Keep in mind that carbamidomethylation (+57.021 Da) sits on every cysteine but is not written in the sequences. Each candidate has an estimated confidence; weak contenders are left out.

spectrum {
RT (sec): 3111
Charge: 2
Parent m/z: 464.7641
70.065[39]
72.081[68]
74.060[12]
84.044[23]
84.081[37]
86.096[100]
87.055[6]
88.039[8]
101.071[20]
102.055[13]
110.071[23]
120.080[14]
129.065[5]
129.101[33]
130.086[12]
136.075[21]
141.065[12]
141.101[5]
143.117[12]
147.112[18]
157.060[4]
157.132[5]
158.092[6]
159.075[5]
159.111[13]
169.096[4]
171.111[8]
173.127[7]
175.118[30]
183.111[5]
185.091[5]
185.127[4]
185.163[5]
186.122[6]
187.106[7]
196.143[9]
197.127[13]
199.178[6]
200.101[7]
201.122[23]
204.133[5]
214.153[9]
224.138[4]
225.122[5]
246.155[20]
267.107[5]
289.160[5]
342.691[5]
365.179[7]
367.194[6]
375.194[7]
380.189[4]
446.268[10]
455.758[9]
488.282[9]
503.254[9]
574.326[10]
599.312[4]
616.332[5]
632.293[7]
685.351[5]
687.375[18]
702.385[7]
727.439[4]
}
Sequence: QLAQLEAR
How sure: confident
Other possibilities: none in contention
Modifications: none | Monoisotopic mass: 927.5138 Da | Precursor error: -0.1 ppm | Share of listed intensity explained: 34% | Bonds covered: 6 of 7 | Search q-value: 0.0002 | From protein: Rootletin (Crocc, Q8CJ40) | Taxon: Mus musculus | Observed mass: 927.514 Da | Stretches of unproven order: Q1-L2
Assigned peaks:
* 175.118 = y1
* 246.155 = y2
* 375.194 = y3
* 488.282 = y4
* 616.332 = y5
* 687.375 = y6
* 158.092 = y1-NH3
* 599.312 = y5-NH3
* 224.138 = b2-H2O
* 225.122 = b2-NH3
* 101.071 = a1
* 214.153 = a2
* 455.758 = precursor-H2O²⁺
* 84.044 = imm E-H2O
* 86.096 = imm L/I
* 102.055 = imm E

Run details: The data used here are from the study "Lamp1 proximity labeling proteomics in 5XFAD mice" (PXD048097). The specimen is from Mus musculus. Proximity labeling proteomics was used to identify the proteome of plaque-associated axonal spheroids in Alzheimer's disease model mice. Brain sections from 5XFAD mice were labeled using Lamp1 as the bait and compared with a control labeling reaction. Experimental condition: treatment: proximity labeling with Lamp1 bait. Digested with trypsin. Peptides were fragmented with HCD and the spectra were recorded on Q Exactive.